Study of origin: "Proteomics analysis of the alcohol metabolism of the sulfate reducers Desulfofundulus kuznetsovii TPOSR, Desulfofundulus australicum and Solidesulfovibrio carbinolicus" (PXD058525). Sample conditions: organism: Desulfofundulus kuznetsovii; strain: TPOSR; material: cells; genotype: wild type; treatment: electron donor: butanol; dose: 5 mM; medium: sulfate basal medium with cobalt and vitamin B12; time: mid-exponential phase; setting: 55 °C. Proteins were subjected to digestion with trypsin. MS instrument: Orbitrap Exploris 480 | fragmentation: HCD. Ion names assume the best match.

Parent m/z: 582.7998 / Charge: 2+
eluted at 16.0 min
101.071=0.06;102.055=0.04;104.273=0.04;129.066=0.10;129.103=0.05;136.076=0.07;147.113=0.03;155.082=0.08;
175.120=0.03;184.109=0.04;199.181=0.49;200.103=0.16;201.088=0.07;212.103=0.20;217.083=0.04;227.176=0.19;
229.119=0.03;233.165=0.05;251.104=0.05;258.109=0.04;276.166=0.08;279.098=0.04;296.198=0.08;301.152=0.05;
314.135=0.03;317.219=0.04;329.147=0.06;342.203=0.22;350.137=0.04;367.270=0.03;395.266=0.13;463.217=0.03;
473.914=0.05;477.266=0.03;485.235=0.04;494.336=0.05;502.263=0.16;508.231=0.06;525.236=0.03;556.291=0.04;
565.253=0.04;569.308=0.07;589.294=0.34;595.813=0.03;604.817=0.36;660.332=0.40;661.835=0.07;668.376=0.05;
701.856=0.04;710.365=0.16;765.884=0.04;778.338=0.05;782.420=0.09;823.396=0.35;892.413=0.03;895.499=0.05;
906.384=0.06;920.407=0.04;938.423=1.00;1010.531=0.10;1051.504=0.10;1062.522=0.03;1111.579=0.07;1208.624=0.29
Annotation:
102.055	imm(E)
136.076	imm(Y)
175.120	y1
199.181	a2
227.176	b2
229.119	int. LD
251.104	int. DY-CO
276.166	y2
279.098	int. DY
314.135	int. SPE
342.203	b3
350.137	int. DYA
463.217	int. LDYA
485.235	y4-NH3
502.263	y4
589.294	y5
660.332	y6
823.396	y7
920.407	y8-H2O
938.423	y8
1051.504	y9
Candidates:
1) LLDYASPETR: 99%
Mods: none; Formula: C51H81N13O18; Calculated monoisotopic mass: 1163.5823 Da; Explained intensity: 54%; Bond coverage: 8 of 9; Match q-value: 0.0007; Protein: Iron-only hydrogenase maturation protein HydG (SAMN02745218_00480, A0A1M4UDL1); Protein positions: 422-431; Observed mass: 1163.585 Da; Order not fixed by the main ion series: P7-E8